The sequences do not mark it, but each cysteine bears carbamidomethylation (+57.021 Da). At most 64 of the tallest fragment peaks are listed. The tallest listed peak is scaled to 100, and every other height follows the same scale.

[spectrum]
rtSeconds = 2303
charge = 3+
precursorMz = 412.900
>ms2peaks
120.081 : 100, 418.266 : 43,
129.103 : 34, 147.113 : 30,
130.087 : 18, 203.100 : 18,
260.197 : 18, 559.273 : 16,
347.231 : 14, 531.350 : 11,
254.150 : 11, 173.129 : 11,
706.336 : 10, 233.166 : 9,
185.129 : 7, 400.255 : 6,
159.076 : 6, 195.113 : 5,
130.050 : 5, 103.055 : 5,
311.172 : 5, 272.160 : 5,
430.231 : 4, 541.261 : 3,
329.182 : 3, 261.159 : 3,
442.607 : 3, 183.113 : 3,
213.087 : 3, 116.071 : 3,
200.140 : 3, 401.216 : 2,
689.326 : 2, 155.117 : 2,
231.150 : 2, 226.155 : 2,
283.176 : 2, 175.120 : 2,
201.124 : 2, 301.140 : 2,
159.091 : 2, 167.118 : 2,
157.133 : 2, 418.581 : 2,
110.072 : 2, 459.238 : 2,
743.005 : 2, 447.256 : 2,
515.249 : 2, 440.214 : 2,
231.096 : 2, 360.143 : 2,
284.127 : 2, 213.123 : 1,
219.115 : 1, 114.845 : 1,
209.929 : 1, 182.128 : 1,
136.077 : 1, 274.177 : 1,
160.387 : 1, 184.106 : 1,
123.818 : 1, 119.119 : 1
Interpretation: KAETEFIASIK (0.99)
Molecular formula: C56H93N13O18; Monoisotopic mass: 1235.6762 Da; Bond coverage: 9 of 10; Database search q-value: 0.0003; Protein: Autotransporter domain-containing protein (HMPREF9195_01204, A0AA87NRW3); Position in protein: 361-371; Measured neutral mass: 1235.678 Da; Stretches of unproven order: K1-A2
Fragment annotation: 120.081 = F immonium | 129.103 = y1-18 | 130.087 = y1-17 | 147.113 = y1 | 157.133 = internal-IA-28 | 159.076 = internal-AS | 182.128 = b2-18 | 183.113 = b2-17 | 185.129 = internal-IA | 200.140 = b2 | 201.124 = y4-17^2 | 213.087 = internal-ET-18 | 231.096 = internal-ET | 233.166 = internal-FI-28 | 254.150 = internal-IAS-18 | 260.197 = y2 | 261.159 = internal-FI | 272.160 = internal-IAS | 311.172 = b3-18 | 329.182 = b3 | 347.231 = y3 | 360.143 = internal-ETE | 400.255 = y4-18 | 401.216 = b7-18^2 | 418.266 = y4 | 430.231 = b4 | 531.350 = y5 | 541.261 = b5-18 | 559.273 = b5 | 706.336 = b6

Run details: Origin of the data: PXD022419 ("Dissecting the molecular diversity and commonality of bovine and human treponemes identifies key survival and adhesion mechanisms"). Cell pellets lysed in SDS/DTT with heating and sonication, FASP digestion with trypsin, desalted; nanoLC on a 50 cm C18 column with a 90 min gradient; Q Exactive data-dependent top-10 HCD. Protease: trypsin. The mass spectrometer used for acquisition was Q Exactive.